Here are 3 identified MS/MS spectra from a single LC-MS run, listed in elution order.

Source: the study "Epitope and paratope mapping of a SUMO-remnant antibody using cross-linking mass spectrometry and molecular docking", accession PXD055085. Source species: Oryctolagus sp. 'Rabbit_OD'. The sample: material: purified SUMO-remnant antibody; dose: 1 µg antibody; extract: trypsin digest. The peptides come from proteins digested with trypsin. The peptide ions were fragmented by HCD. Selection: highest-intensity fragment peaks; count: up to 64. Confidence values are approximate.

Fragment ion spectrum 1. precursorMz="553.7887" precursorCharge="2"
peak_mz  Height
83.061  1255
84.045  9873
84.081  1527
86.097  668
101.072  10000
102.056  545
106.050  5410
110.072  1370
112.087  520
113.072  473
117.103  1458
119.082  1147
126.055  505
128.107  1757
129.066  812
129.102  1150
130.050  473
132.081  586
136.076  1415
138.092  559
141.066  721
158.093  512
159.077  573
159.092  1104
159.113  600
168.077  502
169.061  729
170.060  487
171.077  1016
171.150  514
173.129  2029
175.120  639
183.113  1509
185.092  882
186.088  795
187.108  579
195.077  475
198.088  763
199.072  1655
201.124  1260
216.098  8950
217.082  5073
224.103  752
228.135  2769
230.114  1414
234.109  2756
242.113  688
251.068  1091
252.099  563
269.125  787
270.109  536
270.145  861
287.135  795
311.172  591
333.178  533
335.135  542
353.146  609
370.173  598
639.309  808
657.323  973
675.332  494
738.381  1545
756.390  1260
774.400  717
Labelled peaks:
106.050 → y_1 +S
234.109 → y_2 +Q
333.178 → y_3 +V
201.124 → b_2 +VT
675.332 → b_7
774.400 → b_8 +V
216.098 → y_2-H2O
217.082 → y_2-NH3
183.113 → b_2-H2O
311.172 → b_3-H2O
657.323 → b_7-H2O
756.390 → b_8-H2O
173.129 → a_2
269.125 → internal-TQG-H2O
287.135 → internal-TQG
84.045 → imm Q-NH3
101.072 → imm Q
What it could be:
#1 VTQGTTSVVQS | near certain
Theoretical neutral mass: 1105.5615 Da
Precursor error: +1.2 ppm
Precursor neutral mass: 1105.563 Da

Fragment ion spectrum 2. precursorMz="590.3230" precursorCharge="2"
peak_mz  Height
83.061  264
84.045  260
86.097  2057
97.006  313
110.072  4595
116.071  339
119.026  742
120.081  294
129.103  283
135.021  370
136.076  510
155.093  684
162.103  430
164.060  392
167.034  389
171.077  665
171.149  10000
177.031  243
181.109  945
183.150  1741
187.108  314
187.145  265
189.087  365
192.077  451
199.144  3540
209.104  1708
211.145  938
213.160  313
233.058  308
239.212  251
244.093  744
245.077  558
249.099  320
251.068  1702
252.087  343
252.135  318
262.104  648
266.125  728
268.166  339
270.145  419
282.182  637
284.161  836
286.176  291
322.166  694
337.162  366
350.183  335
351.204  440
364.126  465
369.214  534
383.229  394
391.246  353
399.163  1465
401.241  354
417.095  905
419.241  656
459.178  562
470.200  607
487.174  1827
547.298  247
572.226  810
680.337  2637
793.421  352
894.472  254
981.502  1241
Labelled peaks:
262.104 → y_2 +QD
399.163 → y_3 +H
470.200 → y_4 +A
680.337 → y_6 +PI
793.421 → y_7 +L
894.472 → y_8 +T
981.502 → y_9 +S
199.144 → b_2 +VV
286.176 → b_3 +S
244.093 → y_2-H2O
245.077 → y_2-NH3
268.166 → b_3-H2O
369.214 → b_4-H2O
171.149 → a_2
171.077 → internal-ST-H2O
181.109 → internal-AH-CO
183.150 → internal-LP-CO
187.108 → internal-VS
189.087 → internal-ST
209.104 → internal-AH
211.145 → internal-LP
266.125 → internal-HQ
282.182 → internal-PIA
337.162 → internal-AHQ
401.241 → internal-VSTL
419.241 → internal-PIAH
547.298 → internal-PIAHQ
84.045 → imm Q-NH3
86.097 → imm L/I
110.072 → imm H
What it could be:
#1 VVSTLPIAHQD | near certain
Theoretical neutral mass: 1178.6295 Da
Precursor error: +1.6 ppm
Precursor neutral mass: 1178.631 Da

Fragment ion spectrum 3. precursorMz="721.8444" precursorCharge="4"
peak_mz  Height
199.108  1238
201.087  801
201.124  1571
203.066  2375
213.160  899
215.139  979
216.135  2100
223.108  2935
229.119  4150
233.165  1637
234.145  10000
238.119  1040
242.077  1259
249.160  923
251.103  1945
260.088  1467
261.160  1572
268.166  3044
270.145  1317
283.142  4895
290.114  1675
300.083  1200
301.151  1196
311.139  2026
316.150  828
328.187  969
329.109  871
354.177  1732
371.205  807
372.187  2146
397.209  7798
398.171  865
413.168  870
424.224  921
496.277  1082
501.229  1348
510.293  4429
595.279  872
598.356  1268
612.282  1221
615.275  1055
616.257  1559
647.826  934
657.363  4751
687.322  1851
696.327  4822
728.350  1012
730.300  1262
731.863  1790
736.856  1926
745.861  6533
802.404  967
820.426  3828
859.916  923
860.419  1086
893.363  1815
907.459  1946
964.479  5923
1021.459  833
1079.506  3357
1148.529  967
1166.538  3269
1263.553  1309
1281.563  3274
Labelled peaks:
234.145 → y_2 +SK
397.209 → y_3 +Y
199.108 → y_3²⁺
510.293 → y_4 +L
657.363 → y_5 +F
820.426 → y_6 +Y
907.459 → y_7 +S
964.479 → y_8 +G
1079.506 → y_9 +D
1166.538 → y_10 +S
1281.563 → y_11 +D
301.151 → b_3 +N[Deamidated]GK
372.187 → b_4 +A
501.229 → b_5 +E
616.257 → b_6 +D
730.300 → b_7 +N
893.363 → b_8 +Y
1021.459 → b_9 +K
612.282 → b_11²⁺ +TT
696.327 → b_13²⁺ +PA
745.861 → b_14²⁺ +V
802.404 → b_15²⁺ +L
859.916 → b_16²⁺ +D
216.135 → y_2-H2O
1148.529 → y_10-H2O
1263.553 → y_11-H2O
283.142 → b_3-H2O
354.177 → b_4-H2O
687.322 → b_13-H2O²⁺
736.856 → b_14-H2O²⁺
201.087 → internal-AE
201.124 → internal-LD-CO
203.066 → internal-DS
213.160 → internal-VL
223.108 → internal-SY-CO
229.119 → internal-LD
233.165 → internal-FL-CO
242.077 → internal-SDG-H2O
251.103 → internal-SY
260.088 → internal-SDG
261.160 → internal-FL
268.166 → internal-PAV
270.145 → internal-TPA
311.139 → internal-YF
316.150 → internal-LDS
328.187 → internal-VLD
398.171 → internal-SYF
424.224 → internal-YFL
496.277 → internal-PAVLD
860.419 → b_16²⁺ 13C
What it could be:
#1 N[Deamidated]GKAEDNYKTTPAVLDSDGSYFLYSK | near certain
Theoretical neutral mass: 2883.3450 Da
Precursor error: +1.2 ppm
Precursor neutral mass: 2883.348 Da